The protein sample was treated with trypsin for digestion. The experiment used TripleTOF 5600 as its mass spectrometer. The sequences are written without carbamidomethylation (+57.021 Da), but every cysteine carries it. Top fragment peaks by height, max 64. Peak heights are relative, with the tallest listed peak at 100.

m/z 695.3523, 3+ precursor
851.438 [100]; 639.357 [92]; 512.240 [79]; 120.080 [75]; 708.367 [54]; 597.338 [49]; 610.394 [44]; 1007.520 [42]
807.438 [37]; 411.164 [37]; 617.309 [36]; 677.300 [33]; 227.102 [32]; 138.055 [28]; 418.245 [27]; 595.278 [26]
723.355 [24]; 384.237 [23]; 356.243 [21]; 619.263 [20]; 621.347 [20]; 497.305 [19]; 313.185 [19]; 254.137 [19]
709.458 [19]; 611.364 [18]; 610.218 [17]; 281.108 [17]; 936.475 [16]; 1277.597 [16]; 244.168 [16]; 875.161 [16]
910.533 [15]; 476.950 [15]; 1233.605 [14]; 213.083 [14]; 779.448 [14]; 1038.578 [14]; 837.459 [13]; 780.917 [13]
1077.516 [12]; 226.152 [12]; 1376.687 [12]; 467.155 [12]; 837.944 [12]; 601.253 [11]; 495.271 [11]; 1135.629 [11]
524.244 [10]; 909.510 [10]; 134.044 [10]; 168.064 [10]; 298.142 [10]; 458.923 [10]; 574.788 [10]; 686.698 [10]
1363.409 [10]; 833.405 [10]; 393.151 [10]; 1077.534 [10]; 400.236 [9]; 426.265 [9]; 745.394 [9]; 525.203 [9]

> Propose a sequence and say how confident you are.
* RNLPGTPDPEAEVIALS(ph)PK, 0.99

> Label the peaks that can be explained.
227.102 internal PE; 244.168 y2; 298.142 y5++; 313.185 y3-H3PO4; 356.243 a3; 384.237 b3; 393.151 y3-H2O; 411.164 y3; 426.265 y4-H3PO4; 497.305 y5-H3PO4; 524.244 y4; 574.788 b11++; 595.278 y5; 610.394 y6-H3PO4; 611.364 a6; 617.309 y11++; 621.347 b6-H2O; 639.357 b6; 708.367 y6; 709.458 y7-H3PO4; 723.355 y13++; 745.394 b14++; 780.917 b15++; 807.438 y7; 837.459 b16++; 851.438 b8; 936.475 y8; 1007.520 y9; 1038.578 y10-H3PO4; 1077.534 b10; 1135.629 y11-H3PO4; 1233.605 y11; 1277.597 b12; 1376.687 b13

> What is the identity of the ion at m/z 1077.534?
The peak at m/z 1077.534 is assigned to b10, which represents the first 10 residues (RNLPGTPDPE), charge 1+.

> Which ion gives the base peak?
m/z 851.438 is identified as b8, representing the first 8 residues (RNLPGTPD), charge 1+.

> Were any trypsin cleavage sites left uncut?
1, on the C-terminal side of R1.

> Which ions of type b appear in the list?
b3, b6, b8, b10, b11, b12, b13, b14, b15 and b16.